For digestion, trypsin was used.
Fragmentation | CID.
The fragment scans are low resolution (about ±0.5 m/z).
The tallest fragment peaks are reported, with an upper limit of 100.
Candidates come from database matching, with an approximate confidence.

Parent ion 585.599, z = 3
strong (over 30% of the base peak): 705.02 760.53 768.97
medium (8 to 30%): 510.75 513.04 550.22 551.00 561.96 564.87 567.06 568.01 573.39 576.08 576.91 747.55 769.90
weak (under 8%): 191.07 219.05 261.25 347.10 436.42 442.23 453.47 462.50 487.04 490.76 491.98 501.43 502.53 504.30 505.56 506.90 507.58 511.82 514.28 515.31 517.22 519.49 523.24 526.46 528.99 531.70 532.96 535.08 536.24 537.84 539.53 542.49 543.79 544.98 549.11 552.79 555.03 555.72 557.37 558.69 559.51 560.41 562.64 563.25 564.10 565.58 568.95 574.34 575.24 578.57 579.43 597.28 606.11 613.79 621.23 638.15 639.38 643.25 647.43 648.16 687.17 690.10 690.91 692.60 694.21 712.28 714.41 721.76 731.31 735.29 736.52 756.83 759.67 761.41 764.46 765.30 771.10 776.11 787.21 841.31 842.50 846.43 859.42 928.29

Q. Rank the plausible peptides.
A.
1. AFQDC[Carbamidomethyl]INHYGSDISK, 0.99

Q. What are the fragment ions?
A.
191.07,a2
219.05,b2
510.75,y9++
513.04,y13+++
561.96,y14+++
567.06,y10++ or b9-NH3++
575.24,b9++
705.02,y12++ or b12++
735.29,b6
768.97,y13++
842.50,y14++